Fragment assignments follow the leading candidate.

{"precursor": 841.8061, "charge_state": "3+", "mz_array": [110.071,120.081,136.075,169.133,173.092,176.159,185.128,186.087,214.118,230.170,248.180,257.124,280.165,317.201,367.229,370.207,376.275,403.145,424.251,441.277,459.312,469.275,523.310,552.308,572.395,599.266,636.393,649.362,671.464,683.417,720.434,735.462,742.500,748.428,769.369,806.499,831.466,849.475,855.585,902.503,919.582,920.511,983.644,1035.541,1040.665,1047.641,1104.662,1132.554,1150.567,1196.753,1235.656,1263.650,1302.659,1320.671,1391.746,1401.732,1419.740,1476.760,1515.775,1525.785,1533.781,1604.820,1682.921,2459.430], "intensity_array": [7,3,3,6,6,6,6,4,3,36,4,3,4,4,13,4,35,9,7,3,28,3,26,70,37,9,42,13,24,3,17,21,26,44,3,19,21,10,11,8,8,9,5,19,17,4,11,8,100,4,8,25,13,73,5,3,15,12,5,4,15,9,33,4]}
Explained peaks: 1150.567 [b9], 1320.671 [b11], 552.308 [b3], 748.428 [b5], 636.393 [y3], 572.395 [y3-CH4SO], 230.170 [cleaved tag], 376.275 [y1], 459.312 [y2-CH4SO], 742.500 [y5-CH4SO], 523.310 [y2], 1263.650 [b10], 671.464 [y4-CH4SO], 831.466 [b6-H2O], 735.462 [y4], 806.499 [y5], 1035.541 [b8], 1040.665 [y9-CH4SO], 720.434 [a5], 1533.781 [b14], 1419.740 [b12], 1302.659 [b11-H2O], 367.229 [b1], 649.362 [b4], 1476.760 [b13], 855.585 [y6-CH4SO], 1104.662 [y9], 849.475 [b6], 920.511 [b7], 1604.820 [b15], 599.266 [int. PVTADD], 403.145 [int. TADD], 1132.554 [b9-H2O], 902.503 [b7-H2O], 1235.656 [a10], 919.582 [y6], 110.071 [H immonium], 424.251 [b2], 173.092 [int. TA], 185.128 [int. AL], 1391.746 [a12], 983.644 [y8-CH4SO], 1515.775 [b14-H2O], 1047.641 [y8], 186.087 [int. GQ], 1196.753 [y11-CH4SO], 214.118 [int. GVG], 1401.732 [b12-H2O]
Suggested sequence: (tmt)-HGQPVTADDLGVGGALAVLM(ox)K(tmt) (almost certain)
Mods: a TMT 6/10/11-plex tag on the N-terminus, oxidation on M20 and a TMT 6/10/11-plex tag on K21
Formula: C105[13C]8H189N27[15N]2O33S
Precursor mass error: +1.3 ppm
Cleavages seen: 20 of 20
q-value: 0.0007
From protein: C-1-tetrahydrofolate synthase, cytoplasmic (NEMVEDRAFT_v1g158170, A7RG51)
Taxon: Nematostella vectensis
Neutral mass: 2522.396 Da
Residues the ladder does not order: none

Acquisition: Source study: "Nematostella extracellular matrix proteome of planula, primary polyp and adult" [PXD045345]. Organism(s): Nematostella vectensis. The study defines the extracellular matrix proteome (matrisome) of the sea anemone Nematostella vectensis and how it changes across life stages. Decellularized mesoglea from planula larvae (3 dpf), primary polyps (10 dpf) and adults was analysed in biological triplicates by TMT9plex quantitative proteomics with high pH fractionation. The sample: material: decellularized mesoglea (extracellular matrix). Peptides were generated by digestion with trypsin. Mass spectrometer: Q Exactive.